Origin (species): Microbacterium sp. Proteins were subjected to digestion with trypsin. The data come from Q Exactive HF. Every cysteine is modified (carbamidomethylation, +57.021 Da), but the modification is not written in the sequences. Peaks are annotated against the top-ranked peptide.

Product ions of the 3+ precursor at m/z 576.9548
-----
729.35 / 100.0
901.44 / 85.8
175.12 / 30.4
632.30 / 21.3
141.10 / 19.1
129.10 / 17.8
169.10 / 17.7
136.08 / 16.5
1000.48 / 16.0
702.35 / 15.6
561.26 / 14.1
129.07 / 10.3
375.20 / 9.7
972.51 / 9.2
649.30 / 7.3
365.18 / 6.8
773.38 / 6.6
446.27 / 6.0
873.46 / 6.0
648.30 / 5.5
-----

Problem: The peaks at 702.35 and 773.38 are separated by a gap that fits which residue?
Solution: Gap of 71.03 observed, consistent with residue mass 71.04 for alanine (A).

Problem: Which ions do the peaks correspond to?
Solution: y1 +R 175.12, y3 +AE 375.20, y5 +AD 561.26, y6 +A 632.30, y7 +P 729.35, y7^2 365.18, b6 702.35, b7 +A 773.38, b9 +AG 901.44, internal AG 129.07, internal PA-28 141.10, internal PA 169.10

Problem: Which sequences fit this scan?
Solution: TRESLDAAGVPAADAER
How sure: 0.99

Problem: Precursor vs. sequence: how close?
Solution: The calculated m/z is 576.9552, so the error is -0.7 ppm.